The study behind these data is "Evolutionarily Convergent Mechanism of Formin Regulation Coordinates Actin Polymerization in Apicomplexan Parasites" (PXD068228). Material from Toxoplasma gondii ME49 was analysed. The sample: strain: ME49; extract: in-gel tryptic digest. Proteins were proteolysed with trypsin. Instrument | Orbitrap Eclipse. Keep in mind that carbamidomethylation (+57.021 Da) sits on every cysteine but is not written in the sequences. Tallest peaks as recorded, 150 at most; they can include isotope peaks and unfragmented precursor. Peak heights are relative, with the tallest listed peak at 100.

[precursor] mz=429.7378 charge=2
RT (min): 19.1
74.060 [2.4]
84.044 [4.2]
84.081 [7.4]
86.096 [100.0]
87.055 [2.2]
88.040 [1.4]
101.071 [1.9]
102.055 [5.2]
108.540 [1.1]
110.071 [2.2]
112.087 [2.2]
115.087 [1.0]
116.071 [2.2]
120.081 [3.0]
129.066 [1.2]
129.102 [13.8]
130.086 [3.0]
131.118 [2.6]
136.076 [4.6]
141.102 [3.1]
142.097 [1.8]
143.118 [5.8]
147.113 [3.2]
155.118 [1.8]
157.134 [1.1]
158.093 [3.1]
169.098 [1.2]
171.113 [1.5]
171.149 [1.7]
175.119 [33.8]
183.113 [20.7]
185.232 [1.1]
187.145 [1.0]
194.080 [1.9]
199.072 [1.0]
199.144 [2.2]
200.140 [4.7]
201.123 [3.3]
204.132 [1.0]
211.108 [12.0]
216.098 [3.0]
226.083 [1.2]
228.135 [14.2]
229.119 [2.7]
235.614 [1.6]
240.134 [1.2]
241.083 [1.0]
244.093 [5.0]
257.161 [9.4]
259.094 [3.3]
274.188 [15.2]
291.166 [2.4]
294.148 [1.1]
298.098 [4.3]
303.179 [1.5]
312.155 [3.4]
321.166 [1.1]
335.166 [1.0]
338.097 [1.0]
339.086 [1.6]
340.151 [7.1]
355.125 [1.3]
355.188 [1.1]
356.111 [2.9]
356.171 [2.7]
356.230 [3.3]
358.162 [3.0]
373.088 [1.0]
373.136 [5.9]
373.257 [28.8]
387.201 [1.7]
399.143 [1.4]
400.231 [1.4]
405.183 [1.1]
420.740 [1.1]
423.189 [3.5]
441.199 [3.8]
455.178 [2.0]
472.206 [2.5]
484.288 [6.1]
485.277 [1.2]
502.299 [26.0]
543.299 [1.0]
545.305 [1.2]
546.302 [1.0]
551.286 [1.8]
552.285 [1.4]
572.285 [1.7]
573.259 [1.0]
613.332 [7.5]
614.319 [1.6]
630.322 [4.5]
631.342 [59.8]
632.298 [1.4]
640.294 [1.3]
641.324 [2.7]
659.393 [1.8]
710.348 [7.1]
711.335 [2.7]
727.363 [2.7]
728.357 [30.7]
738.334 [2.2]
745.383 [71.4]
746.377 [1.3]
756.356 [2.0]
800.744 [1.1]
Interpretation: LNEEVVR [99%]
Formula: C36H63N11O13 | Monoisotopic mass: 857.4607 Da | Mass error: +0.4 ppm | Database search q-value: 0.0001 | Observed mass: 857.461 Da
Peak assignments: 84.044 (imm E-H2O) | 86.096 (imm L/I) | 87.055 (imm N) | 102.055 (imm E) | 112.087 (imm R-NH3) | 158.093 (y1-NH3) | 171.149 (internal VV-CO) | 175.119 (y1) | 199.144 (internal VV) | 200.140 (a2) | 201.123 (internal EV-CO) | 211.108 (b2-NH3) | 216.098 (internal NE-CO) | 226.083 (internal NE-H2O) | 228.135 (b2) | 229.119 (internal EV) | 241.083 (internal EE-H2O) | 244.093 (internal NE) | 257.161 (y2-NH3) | 259.094 (internal EE) | 274.188 (y2) | 340.151 (b3-NH3) | 355.125 (internal NEE-H2O) | 356.230 (y3-NH3) | 358.162 (internal EEV) | 373.136 (internal NEE) | 373.257 (y3) | 472.206 (internal NEEV) | 484.288 (y4-H2O) | 485.277 (y4-NH3) | 502.299 (y4) | 613.332 (y5-H2O) | 614.319 (y5-NH3) | 631.342 (y5) | 728.357 (y6-NH3) | 745.383 (y6)